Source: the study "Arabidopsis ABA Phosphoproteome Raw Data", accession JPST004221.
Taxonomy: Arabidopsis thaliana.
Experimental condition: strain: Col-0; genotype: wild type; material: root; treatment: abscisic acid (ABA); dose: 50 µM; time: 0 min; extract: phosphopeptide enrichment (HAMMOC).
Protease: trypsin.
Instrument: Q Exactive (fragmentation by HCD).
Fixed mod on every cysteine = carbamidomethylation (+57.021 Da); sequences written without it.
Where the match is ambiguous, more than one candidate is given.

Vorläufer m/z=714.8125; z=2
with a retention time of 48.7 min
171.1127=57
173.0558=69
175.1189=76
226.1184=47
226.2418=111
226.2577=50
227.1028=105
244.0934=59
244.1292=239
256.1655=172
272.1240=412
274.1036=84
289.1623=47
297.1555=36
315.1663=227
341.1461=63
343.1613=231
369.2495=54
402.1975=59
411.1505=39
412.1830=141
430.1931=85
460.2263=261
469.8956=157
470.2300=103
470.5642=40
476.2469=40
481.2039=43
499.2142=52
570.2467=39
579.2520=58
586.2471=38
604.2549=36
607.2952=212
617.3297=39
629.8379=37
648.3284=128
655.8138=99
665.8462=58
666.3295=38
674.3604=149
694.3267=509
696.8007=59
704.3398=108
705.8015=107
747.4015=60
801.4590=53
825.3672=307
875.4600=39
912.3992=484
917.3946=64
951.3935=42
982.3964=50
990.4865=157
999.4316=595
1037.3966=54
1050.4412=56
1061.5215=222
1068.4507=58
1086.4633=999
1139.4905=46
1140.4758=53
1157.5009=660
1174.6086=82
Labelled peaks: 175.1189 is y1 +R; 289.1623 is y2 +N; 460.2263 is y4 +GN; 607.2952 is y5 +F; 694.3267 is y6 +S; 825.3672 is y7 +M; 912.3992 is y8 +S; 999.4316 is y9 +S; 1086.4633 is y10 +S; 1157.5009 is y11 +A; 579.2520 is y11++; 173.0558 is b2 +N[Deamidated]G; 272.1240 is b3 +V; 343.1613 is b4 +A; 430.1931 is b5 +S; 604.2549 is b7 +SS; 982.3964 is y9-NH3; 1068.4507 is y10-H2O; 1139.4905 is y11-H2O; 570.2467 is y11-H2O++; 412.1830 is b5-H2O; 499.2142 is b6-H2O; 586.2471 is b7-H2O; 951.3935 is b10-H2O; 244.1292 is a3; 315.1663 is a4; 402.1975 is a5; 705.8015 is prec-H2O++; 171.1127 is int(VA)
Rank 1: N[Deamidated]GVASSSMSFGNNR
Est. probability: 99%
Also possible: none close
Mods: deamidation on N1 | Formula: C56H89N19O23S | Monoisotopic mass: 1427.6099 Da | Error: +0.4 ppm | Neutral mass: 1427.610 Da